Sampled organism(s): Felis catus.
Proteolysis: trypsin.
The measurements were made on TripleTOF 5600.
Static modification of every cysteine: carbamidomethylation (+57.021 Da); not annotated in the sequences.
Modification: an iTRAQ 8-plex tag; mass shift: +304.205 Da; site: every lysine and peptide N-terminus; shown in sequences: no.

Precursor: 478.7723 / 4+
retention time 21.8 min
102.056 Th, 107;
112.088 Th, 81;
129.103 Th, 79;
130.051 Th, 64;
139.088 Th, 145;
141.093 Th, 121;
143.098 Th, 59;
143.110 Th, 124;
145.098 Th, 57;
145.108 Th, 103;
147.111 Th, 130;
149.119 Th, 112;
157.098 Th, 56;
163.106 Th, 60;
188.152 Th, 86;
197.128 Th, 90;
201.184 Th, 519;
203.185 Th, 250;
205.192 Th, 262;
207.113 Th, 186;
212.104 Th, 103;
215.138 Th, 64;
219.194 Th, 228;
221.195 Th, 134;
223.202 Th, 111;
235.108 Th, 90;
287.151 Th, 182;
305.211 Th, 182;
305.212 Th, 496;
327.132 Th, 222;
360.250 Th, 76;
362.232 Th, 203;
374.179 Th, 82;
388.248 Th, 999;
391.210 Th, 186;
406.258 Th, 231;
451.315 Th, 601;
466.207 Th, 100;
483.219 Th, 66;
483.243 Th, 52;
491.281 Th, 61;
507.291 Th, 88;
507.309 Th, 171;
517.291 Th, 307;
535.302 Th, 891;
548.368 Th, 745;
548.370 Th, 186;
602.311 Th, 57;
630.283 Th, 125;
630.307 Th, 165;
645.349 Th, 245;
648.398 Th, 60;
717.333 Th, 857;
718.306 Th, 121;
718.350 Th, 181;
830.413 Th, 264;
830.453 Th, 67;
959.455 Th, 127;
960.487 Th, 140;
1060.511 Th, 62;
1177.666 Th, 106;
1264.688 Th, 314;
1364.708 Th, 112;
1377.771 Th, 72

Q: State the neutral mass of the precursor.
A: It is 1911.060 Da, since (m/z − 1.00728) × 4 gives that value.

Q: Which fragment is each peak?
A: y(1) = 451.32, y(2) = 548.37, y(7) = 1177.67, y(8) = 1264.69, y(9) = 1377.77, b(1) = 406.26, b(2) = 535.30, b(3) = 648.40, b(9) = 1364.71, y(6)-NH3^2 = 507.29, b(2)-H2O = 517.29, a(2) = 507.31, internal PND = 327.13, internal SFR = 391.21, immonium E = 102.06, immonium R-NH3 = 112.09, cleaved tag = 305.21

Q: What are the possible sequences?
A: TEISFRPNDPK
P(correct): 99%
Could also be: nothing close

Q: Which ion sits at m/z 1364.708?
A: The ion observed at m/z 1364.708 is b(9). It represents the first 9 residues (TEISFRPND), charge 1+.

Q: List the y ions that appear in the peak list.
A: y1, y2, y7, y8 and y9.

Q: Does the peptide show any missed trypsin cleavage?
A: The peptide contains none.